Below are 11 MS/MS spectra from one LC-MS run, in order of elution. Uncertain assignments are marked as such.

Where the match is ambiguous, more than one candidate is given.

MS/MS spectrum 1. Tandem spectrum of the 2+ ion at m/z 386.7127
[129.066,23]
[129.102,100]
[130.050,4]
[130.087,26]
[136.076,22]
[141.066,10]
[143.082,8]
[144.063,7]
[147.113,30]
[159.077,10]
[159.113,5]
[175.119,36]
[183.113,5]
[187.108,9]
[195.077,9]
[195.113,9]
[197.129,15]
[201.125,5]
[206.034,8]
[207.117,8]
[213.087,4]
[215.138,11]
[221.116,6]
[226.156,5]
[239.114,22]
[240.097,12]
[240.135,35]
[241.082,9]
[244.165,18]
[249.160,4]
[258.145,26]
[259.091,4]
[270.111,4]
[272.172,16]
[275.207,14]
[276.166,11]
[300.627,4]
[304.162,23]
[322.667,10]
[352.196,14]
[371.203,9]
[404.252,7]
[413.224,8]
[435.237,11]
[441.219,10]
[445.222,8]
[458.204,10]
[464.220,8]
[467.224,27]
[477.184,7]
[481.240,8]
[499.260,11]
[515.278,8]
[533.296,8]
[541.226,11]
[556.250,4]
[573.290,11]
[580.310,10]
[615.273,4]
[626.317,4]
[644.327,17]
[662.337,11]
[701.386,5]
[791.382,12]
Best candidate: no reliable match
Precursor neutral mass: 771.411 Da

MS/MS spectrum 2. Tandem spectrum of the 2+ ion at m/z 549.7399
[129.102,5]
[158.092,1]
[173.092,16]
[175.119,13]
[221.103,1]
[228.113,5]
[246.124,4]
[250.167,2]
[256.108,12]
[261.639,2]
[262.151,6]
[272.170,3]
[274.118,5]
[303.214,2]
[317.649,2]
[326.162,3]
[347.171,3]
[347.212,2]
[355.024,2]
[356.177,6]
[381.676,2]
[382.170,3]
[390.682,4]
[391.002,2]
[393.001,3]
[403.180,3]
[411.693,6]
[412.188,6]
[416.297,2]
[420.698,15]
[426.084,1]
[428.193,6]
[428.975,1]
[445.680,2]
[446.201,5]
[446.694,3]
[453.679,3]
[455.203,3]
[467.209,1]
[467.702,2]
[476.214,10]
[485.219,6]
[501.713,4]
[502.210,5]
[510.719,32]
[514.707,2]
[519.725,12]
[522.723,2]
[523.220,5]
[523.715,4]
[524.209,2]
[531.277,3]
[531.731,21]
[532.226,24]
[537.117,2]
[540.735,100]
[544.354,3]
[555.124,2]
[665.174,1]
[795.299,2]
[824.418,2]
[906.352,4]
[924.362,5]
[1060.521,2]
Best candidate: none found
Precursor neutral mass: 1097.465 Da

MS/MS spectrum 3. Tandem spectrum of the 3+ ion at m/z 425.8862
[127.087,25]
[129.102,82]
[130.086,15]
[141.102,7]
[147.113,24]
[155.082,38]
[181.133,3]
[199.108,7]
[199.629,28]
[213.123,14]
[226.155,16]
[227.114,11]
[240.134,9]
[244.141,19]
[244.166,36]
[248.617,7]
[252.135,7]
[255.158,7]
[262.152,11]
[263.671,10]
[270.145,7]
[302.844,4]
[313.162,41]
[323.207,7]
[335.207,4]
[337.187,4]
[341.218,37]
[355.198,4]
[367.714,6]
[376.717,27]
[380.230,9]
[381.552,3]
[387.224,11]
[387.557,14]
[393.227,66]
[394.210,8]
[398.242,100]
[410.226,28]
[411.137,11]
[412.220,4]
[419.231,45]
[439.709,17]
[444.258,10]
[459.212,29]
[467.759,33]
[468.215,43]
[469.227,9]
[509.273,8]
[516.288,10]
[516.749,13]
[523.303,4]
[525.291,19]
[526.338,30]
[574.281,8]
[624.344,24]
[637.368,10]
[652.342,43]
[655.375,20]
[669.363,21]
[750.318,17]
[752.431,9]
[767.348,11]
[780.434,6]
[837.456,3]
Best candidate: SRS[Phospho]LPEKGPPK (confidence 99%)
Precursor neutral mass: 1274.637 Da; Stretches of unproven order: S1-R2
Labelled peaks:
m/z 127.087: internal GP-CO
m/z 129.102: y1-H2O
m/z 130.086: y1-NH3
m/z 147.113: y1
m/z 155.082: internal GP
m/z 226.155: y2-H2O
m/z 227.114: b2-NH3
m/z 244.141: b2
m/z 244.166: y2
m/z 252.135: internal GPP
m/z 255.158: y5-NH3(2+)
m/z 262.152: b5-H3PO4(2+)
m/z 263.671: y5(2+)
m/z 313.162: b3-H3PO4
m/z 323.207: y3-H2O
m/z 337.187: internal PEK-H2O
m/z 341.218: y3
m/z 355.198: internal PEK
m/z 367.714: y7-H2O(2+)
m/z 376.717: y7(2+)
m/z 380.230: y4-H2O
m/z 393.227: precursor-H3PO4(3+)
m/z 398.242: y4
m/z 411.137: b3
m/z 412.220: internal PEKG
m/z 419.231: b8-H3PO4(2+)
m/z 439.709: b7(2+)
m/z 459.212: b8-H2O(2+)
m/z 467.759: b9-H3PO4(2+)
m/z 468.215: b8(2+)
m/z 509.273: internal PEKGP
m/z 516.288: b10-H3PO4(2+)
m/z 516.749: b9(2+)
m/z 523.303: b5-H3PO4
m/z 526.338: y5
m/z 637.368: y6-H2O
m/z 652.342: b6-H3PO4
m/z 655.375: y6
m/z 750.318: b6
m/z 752.431: y7
m/z 780.434: b7-H3PO4
m/z 837.456: b8-H3PO4

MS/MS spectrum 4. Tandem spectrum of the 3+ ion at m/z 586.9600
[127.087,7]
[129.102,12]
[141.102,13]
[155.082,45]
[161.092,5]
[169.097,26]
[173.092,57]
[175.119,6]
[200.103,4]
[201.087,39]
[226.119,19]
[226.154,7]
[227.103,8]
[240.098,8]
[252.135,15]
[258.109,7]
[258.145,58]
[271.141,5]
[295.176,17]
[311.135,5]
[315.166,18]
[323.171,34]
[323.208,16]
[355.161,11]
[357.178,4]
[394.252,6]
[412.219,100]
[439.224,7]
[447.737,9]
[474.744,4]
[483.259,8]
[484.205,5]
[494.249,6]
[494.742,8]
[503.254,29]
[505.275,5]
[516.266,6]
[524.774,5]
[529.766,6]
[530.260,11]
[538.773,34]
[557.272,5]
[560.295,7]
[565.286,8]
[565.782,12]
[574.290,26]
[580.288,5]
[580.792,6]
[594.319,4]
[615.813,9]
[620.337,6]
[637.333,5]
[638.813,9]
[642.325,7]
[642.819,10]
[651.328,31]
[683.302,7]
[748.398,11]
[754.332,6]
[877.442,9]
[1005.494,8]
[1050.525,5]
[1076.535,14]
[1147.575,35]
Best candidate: AEPPKAPEQEQAAPGPAA (confidence 85%)
Precursor neutral mass: 1757.858 Da; Cleavage: one end was not made by the enzyme; Stretches of unproven order: A1-E2, P3-A6, P7-Q9, E10-A12
Labelled peaks:
m/z 161.092: y2
m/z 173.092: a2
m/z 201.087: b2
m/z 226.119: internal APG
m/z 252.135: internal PGP
m/z 258.145: y3
m/z 271.141: internal QAA
m/z 315.166: y4
m/z 323.171: internal APGP
m/z 323.208: internal PPK
m/z 355.161: internal PEQ
m/z 412.219: y5
m/z 474.744: b9(2+)
m/z 483.259: y6
m/z 484.205: internal PEQE
m/z 505.275: b5-H2O
m/z 530.260: b10-H2O(2+)
m/z 594.319: b6
m/z 620.337: internal PPKAPE
m/z 638.813: b12(2+)
m/z 683.302: internal PEQEQA

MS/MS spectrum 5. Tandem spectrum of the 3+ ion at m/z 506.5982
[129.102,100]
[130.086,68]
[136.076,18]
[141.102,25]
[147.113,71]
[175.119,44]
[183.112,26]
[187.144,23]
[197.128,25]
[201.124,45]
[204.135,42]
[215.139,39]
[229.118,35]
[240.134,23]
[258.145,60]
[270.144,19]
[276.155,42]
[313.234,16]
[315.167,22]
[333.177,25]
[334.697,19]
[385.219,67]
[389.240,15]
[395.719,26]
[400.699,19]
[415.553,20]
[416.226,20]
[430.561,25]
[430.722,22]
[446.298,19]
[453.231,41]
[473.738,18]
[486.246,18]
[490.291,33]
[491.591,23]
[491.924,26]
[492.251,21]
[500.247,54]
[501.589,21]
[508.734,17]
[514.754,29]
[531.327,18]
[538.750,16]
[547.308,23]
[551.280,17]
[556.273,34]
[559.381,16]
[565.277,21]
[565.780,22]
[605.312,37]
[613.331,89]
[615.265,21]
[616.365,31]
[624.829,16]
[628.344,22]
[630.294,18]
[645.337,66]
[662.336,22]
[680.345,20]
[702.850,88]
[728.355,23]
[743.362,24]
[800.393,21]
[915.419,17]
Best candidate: LDLRDDK[Carbamidomethyl]DTIEK (confidence 55%); or LDLRDDKD[Carbamidomethyl]TIEK (confidence 15%)
Precursor neutral mass: 1516.773 Da
Labelled peaks for the leading candidate:
m/z 129.102: y1-H2O
m/z 130.086: y1-NH3
m/z 147.113: y1
m/z 187.144: internal TI-CO
m/z 197.128: internal TI-H2O
m/z 201.124: a2
m/z 215.139: internal TI
m/z 229.118: b2
m/z 258.145: y2-H2O
m/z 276.155: y2
m/z 385.219: internal DLR
m/z 389.240: y3
m/z 395.719: y6(2+)
m/z 430.561: y10(3+)
m/z 453.231: y7(2+)
m/z 490.291: y4
m/z 500.247: internal DLRD
m/z 514.754: b8(2+)
m/z 556.273: b9-H2O(2+)
m/z 565.277: b9(2+)
m/z 565.780: b9(2+) iso1
m/z 605.312: y5
m/z 613.331: b5
m/z 645.337: y10(2+)
m/z 702.850: y11(2+)
m/z 728.355: b6

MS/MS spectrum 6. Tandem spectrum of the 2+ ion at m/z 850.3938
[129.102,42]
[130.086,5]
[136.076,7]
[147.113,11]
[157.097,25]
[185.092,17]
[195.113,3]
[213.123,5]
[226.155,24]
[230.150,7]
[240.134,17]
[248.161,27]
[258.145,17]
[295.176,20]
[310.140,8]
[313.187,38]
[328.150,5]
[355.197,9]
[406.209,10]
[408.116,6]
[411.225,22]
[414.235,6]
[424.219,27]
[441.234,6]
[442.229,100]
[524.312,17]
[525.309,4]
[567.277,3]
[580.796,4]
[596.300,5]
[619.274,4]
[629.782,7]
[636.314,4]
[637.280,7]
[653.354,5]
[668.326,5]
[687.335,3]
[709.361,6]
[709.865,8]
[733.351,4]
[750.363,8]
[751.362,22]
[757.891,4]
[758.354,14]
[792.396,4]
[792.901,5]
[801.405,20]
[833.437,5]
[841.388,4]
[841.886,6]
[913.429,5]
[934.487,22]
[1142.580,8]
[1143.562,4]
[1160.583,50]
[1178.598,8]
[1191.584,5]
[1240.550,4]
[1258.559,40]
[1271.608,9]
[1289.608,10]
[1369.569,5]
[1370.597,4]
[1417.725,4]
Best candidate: SPKEPET[Phospho]PTELYTK (confidence 85%); or SPKEPETPT[Phospho]ELYTK (confidence 10%)
Precursor neutral mass: 1698.773 Da; Stretches of unproven order: S1-P2, P5-E6, T7-T9
Labelled peaks for the leading candidate:
m/z 129.102: y1-H2O
m/z 130.086: y1-NH3
m/z 136.076: Y immonium
m/z 147.113: y1
m/z 157.097: a2
m/z 185.092: b2
m/z 226.155: internal PK
m/z 230.150: y2-H2O
m/z 240.134: internal KE-H2O
m/z 248.161: y2
m/z 258.145: internal KE
m/z 295.176: b3-H2O
m/z 310.140: internal PTE-H2O
m/z 313.187: b3
m/z 328.150: internal PTE
m/z 355.197: internal PKE
m/z 408.116: internal PET[Phospho]
m/z 411.225: y3
m/z 414.235: a4
m/z 424.219: b4-H2O
m/z 441.234: internal PTEL
m/z 442.229: b4
m/z 524.312: y4
m/z 580.796: y10-H3PO4(2+)
m/z 596.300: b11-H3PO4(2+)
m/z 629.782: y10(2+)
m/z 653.354: y5
m/z 668.326: b6
m/z 709.361: y12-H3PO4(2+)
m/z 709.865: y12-H3PO4(2+) iso1
m/z 751.362: b7-H3PO4
m/z 757.891: y13-H3PO4(2+)
m/z 758.354: y12(2+)
m/z 801.405: precursor-H3PO4(2+)
m/z 833.437: y7-H2O
m/z 841.388: precursor-H2O(2+)
m/z 841.886: precursor-NH3(2+)
m/z 934.487: y8-H3PO4
m/z 1160.583: y10-H3PO4
m/z 1191.584: b11-H3PO4
m/z 1240.550: y10-H2O
m/z 1258.559: y10
m/z 1417.725: y12-H3PO4

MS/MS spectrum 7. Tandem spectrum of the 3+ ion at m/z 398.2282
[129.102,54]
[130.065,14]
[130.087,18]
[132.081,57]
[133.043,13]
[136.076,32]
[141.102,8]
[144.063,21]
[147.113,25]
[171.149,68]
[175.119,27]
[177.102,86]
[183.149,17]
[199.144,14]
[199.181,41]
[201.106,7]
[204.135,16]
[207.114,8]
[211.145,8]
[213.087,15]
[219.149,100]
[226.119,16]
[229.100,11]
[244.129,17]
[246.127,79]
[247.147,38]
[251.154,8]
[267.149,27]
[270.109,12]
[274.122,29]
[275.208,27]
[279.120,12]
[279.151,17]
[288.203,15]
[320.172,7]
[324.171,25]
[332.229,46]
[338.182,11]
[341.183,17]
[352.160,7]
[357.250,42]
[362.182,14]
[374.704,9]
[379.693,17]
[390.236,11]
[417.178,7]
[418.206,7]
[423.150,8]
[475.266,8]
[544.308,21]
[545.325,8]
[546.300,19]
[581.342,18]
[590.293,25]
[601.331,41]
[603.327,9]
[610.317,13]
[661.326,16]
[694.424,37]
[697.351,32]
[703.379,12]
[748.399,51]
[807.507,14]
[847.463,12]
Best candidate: VVFVFGPDK[Carbamidomethyl]K (confidence 45%); or VVFVFGPD[Carbamidomethyl]KK (confidence 20%)
Precursor neutral mass: 1191.663 Da
Labelled peaks for the leading candidate:
m/z 129.102: y1-H2O
m/z 130.087: y1-NH3
m/z 147.113: y1
m/z 171.149: a2
m/z 199.144: b2
m/z 332.229: y2
m/z 374.704: y6(2+)
m/z 544.308: y4
m/z 601.331: y5
m/z 748.399: y6
m/z 847.463: y7

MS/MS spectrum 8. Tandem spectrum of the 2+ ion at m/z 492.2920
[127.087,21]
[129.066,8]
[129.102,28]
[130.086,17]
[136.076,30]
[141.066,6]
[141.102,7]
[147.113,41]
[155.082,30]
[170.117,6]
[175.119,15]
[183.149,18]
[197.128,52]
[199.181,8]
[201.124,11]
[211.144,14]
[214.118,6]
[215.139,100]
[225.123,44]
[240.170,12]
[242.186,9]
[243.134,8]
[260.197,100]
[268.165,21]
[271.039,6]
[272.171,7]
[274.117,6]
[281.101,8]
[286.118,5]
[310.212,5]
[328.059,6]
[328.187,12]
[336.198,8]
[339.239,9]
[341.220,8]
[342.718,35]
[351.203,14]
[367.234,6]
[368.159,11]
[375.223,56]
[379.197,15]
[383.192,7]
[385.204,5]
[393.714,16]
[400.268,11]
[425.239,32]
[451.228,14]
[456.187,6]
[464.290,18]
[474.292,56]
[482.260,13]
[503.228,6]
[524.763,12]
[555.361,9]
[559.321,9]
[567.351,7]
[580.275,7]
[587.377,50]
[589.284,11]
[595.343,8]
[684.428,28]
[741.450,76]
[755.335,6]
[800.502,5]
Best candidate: ELGPLVDLK (confidence 99%)
Precursor neutral mass: 982.569 Da; Cleavage: one end was not made by the enzyme; Stretches of unproven order: E1-L2
Labelled peaks:
m/z 127.087: internal GP-CO
m/z 129.102: y1-H2O
m/z 130.086: y1-NH3
m/z 147.113: y1
m/z 155.082: internal GP
m/z 183.149: internal PL-CO
m/z 211.144: internal PL
m/z 215.139: a2
m/z 225.123: b2-H2O
m/z 242.186: y2-H2O
m/z 243.134: b2
m/z 260.197: y2
m/z 268.165: internal LGP
m/z 310.212: internal PLV
m/z 328.187: internal LVD
m/z 342.718: y6(2+)
m/z 367.234: internal GPLV
m/z 375.223: y3
m/z 379.197: b4-H2O
m/z 425.239: internal PLVD
m/z 474.292: y4
m/z 587.377: y5
m/z 684.428: y6
m/z 741.450: y7

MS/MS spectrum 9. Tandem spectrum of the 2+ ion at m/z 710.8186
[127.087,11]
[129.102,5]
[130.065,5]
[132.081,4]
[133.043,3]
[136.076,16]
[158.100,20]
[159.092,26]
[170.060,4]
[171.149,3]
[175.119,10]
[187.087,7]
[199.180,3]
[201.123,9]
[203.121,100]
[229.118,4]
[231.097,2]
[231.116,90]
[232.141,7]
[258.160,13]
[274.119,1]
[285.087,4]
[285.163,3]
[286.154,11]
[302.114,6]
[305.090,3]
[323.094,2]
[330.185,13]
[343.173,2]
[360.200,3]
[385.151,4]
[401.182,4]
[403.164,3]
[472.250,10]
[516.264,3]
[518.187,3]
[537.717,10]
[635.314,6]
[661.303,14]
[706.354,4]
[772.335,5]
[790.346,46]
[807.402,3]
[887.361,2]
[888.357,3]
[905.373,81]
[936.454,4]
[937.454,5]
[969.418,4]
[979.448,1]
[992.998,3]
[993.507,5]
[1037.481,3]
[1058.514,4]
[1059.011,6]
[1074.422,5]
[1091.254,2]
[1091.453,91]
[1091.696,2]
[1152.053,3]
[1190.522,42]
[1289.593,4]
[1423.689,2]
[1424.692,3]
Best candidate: MVVWDED[Dehydrated]GFQGR (confidence 85%)
Precursor neutral mass: 1419.623 Da; Stretches of unproven order: D7-F9
Labelled peaks:
m/z 159.092: W immonium
m/z 175.119: y1
m/z 203.121: a2
m/z 231.116: b2
m/z 232.141: y2
m/z 258.160: internal VW-CO
m/z 274.119: internal WD-CO
m/z 286.154: internal VW
m/z 302.114: internal WD
m/z 330.185: b3
m/z 343.173: y3-NH3
m/z 360.200: y3
m/z 401.182: internal VWD
m/z 516.264: b4
m/z 537.717: y9-NH3(2+)
m/z 661.303: y6
m/z 772.335: y7-H2O
m/z 790.346: y7
m/z 887.361: y8-H2O
m/z 888.357: y8-NH3
m/z 905.373: y8
m/z 1074.422: y9-NH3
m/z 1091.453: y9
m/z 1190.522: y10
m/z 1289.593: y11

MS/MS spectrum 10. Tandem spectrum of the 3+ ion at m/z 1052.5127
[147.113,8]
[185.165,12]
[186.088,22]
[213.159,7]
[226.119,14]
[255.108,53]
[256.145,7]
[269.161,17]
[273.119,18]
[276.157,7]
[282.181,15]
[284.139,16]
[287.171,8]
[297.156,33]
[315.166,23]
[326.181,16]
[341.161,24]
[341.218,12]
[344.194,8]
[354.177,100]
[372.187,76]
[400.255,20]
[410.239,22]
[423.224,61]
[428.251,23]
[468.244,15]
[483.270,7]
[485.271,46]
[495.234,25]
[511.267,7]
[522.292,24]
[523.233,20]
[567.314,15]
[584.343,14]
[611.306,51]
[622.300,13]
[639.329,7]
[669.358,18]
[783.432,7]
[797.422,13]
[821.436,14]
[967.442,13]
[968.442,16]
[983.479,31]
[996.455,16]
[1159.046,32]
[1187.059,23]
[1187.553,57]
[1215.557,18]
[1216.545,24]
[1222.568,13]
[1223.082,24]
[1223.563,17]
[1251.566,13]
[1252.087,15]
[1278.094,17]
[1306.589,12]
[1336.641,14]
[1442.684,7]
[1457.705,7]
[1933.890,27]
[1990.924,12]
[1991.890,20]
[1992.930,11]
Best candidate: [Carbamidomethyl]-AGSVLVQAGPWVGYEQANC[Carbamidomethyl]KGEQFVFEK (confidence 75%)
Precursor neutral mass: 3154.516 Da
Labelled peaks:
m/z 147.113: y1
m/z 185.165: internal VL-CO
m/z 186.088: b2
m/z 213.159: internal VL
m/z 226.119: internal AGP
m/z 255.108: b3-H2O
m/z 256.145: internal PW-CO
m/z 273.119: b3
m/z 276.157: y2
m/z 284.139: internal PW
m/z 297.156: internal KGE-H2O
m/z 315.166: internal KGE
m/z 326.181: y5-H2O(2+)
m/z 341.161: internal GPW
m/z 341.218: internal LVQ
m/z 344.194: a4
m/z 354.177: b4-H2O
m/z 372.187: b4
m/z 423.224: y3
m/z 485.271: b5
m/z 522.292: y4
m/z 584.343: b6
m/z 669.358: y5
m/z 783.432: b8
m/z 797.422: y6
m/z 967.442: y16(2+)
m/z 983.479: y8
m/z 1187.059: y20(2+)
m/z 1187.553: y20(2+) iso1
m/z 1222.568: y21(2+)
m/z 1278.094: y22-NH3(2+)
m/z 1933.890: y16

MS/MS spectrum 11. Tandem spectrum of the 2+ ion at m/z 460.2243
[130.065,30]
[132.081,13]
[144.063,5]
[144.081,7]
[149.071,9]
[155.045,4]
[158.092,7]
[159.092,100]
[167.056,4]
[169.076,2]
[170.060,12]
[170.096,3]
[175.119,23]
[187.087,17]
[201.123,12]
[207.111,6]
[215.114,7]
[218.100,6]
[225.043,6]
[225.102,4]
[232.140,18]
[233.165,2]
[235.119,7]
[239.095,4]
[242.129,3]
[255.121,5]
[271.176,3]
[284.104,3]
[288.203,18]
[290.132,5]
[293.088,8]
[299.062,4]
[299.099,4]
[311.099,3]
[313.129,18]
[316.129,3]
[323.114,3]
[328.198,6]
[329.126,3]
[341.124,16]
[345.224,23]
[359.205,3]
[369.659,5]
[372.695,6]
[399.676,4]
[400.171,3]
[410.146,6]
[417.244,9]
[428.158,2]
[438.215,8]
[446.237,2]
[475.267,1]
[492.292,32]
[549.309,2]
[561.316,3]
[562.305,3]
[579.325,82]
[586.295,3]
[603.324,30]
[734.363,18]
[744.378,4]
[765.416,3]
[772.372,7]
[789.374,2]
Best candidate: GD[Dehydrated]WSFLGR (confidence 90%)
Precursor neutral mass: 918.434 Da; Stretches of unproven order: G1-D2
Labelled peaks:
m/z 155.045: b2
m/z 158.092: y1-NH3
m/z 159.092: W immonium
m/z 175.119: y1
m/z 215.114: y2-NH3
m/z 232.140: y2
m/z 284.104: internal D[Dehydrated]W
m/z 313.129: a3
m/z 323.114: b3-H2O
m/z 328.198: y3-NH3
m/z 341.124: b3
m/z 345.224: y3
m/z 410.146: b4-H2O
m/z 428.158: b4
m/z 475.267: y4-NH3
m/z 492.292: y4
m/z 561.316: y5-H2O
m/z 579.325: y5

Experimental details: Sample from Homo sapiens. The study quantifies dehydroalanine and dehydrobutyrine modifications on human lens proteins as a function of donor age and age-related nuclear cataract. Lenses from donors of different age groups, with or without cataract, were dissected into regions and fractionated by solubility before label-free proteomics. Sample details: material: lens fiber cells; extract: urea-insoluble fraction. The peptides result from digestion with trypsin. Fragment spectra were generated by HCD and measured on Q Exactive.